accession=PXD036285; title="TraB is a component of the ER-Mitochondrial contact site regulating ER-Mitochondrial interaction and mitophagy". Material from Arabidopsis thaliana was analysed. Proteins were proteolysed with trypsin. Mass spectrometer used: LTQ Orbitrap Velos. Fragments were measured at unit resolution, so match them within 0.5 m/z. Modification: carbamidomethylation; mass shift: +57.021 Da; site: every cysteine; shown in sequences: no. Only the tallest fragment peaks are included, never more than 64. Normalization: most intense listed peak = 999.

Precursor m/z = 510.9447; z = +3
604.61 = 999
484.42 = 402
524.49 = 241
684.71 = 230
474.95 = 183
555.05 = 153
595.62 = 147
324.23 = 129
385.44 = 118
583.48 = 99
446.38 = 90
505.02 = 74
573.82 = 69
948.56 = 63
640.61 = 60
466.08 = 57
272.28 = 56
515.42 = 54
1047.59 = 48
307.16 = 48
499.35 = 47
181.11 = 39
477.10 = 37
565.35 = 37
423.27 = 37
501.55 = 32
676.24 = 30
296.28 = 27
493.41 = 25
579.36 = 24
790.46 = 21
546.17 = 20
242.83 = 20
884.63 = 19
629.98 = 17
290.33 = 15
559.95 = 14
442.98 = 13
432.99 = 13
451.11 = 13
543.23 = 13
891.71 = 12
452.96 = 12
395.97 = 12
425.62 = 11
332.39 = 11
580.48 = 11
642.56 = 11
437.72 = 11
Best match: YCVRPNTGVVLPR [0.99]
Modifications: only the fixed ones | Molecular formula: C67H111N21O18S | Theoretical neutral mass: 1529.8137 Da | Precursor mass error: -0.9 ppm | Measured neutral mass: 1529.812 Da | Order taken from the database: P5-N6, P12-R13
Annotated peaks:
* 272.28 = y2
* 296.28 = a2
* 324.23 = b2
* 385.44 = y3
* 423.27 = b3
* 446.38 = b7++
* 474.95 = b8++
* 477.10 = y9++
* 484.42 = y4
* 505.02 = precursor-H2O+++
* 515.42 = b9-H2O++
* 524.49 = b9++
* 555.05 = y10++
* 573.82 = b10++
* 579.36 = b4
* 580.48 = b4 isotope
* 583.48 = y5
* 595.62 = y11-H2O++
* 604.61 = y11++
* 640.61 = y6
* 684.71 = y12++
* 790.46 = b6
* 948.56 = b8
* 1047.59 = b9